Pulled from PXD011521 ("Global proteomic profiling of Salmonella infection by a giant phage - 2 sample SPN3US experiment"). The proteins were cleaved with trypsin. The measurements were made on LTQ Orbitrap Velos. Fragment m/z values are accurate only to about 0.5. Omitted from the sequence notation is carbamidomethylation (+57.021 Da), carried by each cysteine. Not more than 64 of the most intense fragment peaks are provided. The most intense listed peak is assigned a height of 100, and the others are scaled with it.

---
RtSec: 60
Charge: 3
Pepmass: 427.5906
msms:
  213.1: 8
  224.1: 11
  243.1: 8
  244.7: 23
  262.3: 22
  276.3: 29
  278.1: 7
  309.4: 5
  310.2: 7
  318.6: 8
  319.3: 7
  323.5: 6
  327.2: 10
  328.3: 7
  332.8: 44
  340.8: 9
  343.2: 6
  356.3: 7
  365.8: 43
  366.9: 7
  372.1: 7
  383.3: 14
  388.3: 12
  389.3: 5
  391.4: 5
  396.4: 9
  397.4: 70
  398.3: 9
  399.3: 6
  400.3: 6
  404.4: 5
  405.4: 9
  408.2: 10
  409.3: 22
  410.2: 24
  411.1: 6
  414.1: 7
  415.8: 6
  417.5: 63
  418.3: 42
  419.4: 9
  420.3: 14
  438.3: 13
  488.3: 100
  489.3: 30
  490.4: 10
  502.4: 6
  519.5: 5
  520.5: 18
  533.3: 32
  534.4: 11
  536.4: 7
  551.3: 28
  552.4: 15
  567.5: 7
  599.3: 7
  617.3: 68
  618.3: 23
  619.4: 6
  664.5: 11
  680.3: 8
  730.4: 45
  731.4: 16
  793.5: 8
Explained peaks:
278.1,y2 +MK
488.3,y4 +PI
244.7,y4^2
617.3,y5 +E
309.4,y5^2
730.4,y6 +L
365.8,y6^2
520.5,y9^2 +PVL
438.3,b4
551.3,b5 +L
276.3,b5^2
664.5,b6 +L
332.8,b6^2
793.5,b7 +E
397.4,b7^2
502.4,b9^2 +PI
599.3,y5-18
224.1,b2-18
420.3,b4-18
533.3,b5-18
388.3,b7-18^2
410.2,a4
489.3,y4 M+1
534.4,b5-18 M+1
618.3,y5 M+1
731.4,y6 M+1
Rank 1: [Acetyl]-AKPVLLEPIMK
P(correct): 0.65
Precursor neutral mass: 1279.750 Da